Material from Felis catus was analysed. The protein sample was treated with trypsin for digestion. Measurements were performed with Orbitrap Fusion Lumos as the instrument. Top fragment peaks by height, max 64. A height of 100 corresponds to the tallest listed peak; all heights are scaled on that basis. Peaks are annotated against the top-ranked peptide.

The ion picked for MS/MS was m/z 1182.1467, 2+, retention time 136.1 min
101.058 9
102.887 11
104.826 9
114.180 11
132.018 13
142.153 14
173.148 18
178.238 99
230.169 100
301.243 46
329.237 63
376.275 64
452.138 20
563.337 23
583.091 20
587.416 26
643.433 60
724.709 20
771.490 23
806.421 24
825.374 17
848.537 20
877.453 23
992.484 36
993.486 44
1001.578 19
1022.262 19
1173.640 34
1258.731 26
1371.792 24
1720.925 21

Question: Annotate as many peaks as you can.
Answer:
cleaved tag	230.169
y1	376.275
b1	329.237
y4	643.433
a1	301.243
b7 isotope	993.486
b7	992.484
prec-NH3++	1173.640
y11	1371.792
b5	806.421
b6	877.453
b3	563.337
y5	771.490
y7	1001.578

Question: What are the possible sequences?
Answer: [+229.1629]-VFSNEADLSGITEQGPLK[+229.1629]
Chance of being right: 99%